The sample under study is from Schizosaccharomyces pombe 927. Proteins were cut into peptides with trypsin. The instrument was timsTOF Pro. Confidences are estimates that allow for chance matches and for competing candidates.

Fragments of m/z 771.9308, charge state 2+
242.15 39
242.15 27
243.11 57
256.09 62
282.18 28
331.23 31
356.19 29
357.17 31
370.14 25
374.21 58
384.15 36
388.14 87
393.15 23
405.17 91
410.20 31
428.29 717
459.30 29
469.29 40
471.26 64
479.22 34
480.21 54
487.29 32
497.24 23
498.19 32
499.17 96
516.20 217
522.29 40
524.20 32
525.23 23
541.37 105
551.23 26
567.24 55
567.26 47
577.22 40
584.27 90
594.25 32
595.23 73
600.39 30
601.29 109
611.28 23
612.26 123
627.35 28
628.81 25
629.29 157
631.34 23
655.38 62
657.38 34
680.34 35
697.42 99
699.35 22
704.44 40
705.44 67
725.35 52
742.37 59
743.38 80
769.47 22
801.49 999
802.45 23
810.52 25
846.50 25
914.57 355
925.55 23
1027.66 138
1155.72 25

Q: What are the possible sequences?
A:
* DSANQLLPYLPLAK (prob. 0.99)

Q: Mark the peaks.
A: 243.11 [internal NQ], 256.09 [b3-H2O], 282.18 [internal PLA], 331.23 [y3], 374.21 [internal LPY], 388.14 [b4], 428.29 [y4], 498.19 [b5-H2O], 499.17 [b5-NH3], 516.20 [b5], 541.37 [y5], 601.29 [a6], 611.28 [b6-H2O], 612.26 [b6-NH3], 629.29 [b6], 655.38 [internal PYLPLA], 704.44 [y6], 725.35 [b7-NH3], 742.37 [b7], 801.49 [y7], 914.57 [y8], 1027.66 [y9], 1155.72 [y10]

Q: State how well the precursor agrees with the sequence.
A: Referenced to the computed m/z of 771.9299, the error is +1.1 ppm.

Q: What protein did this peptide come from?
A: Meiotically up-regulated gene 157 protein (mug157, Q10449), residues 122 to 135.

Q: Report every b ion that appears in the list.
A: b4, b5, b6 and b7.